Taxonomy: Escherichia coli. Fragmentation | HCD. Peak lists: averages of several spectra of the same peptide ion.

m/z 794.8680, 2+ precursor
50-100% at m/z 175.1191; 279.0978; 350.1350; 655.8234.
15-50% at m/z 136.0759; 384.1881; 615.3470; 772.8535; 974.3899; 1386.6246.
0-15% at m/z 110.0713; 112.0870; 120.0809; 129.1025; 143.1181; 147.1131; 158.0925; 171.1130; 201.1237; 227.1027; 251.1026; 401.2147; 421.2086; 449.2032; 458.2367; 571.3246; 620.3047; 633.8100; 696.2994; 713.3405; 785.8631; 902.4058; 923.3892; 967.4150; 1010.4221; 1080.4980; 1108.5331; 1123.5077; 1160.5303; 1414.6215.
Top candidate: YDAVISGMDITPER + a sodium ion in place of a proton (+21.982 Da) (site open) 99%
Taxon: Escherichia coli
Assignments: 112.0870: imm. R-NH3, 136.0759: imm. Y, 143.1181: int AV-CO, 158.0925: y1-NH3, 171.1130: int AV, 175.1191: y1, 201.1237: int IS, 227.1027: int PE, 251.1026: a2, 279.0978: b2, 350.1350: b3, 384.1881: y3-NH3, 401.2147: y3, 421.2086: a4, 449.2032: b4, 615.3470: y5, 620.3047: y11++, 655.8234: y12++, 713.3405: y13++, 785.8631: prec-H2O++, 923.3892: y8-NH3, 974.3899: b9, 1010.4221: y9-NH3, 1123.5077: y10-NH3, 1386.6246: a13, 1414.6215: b13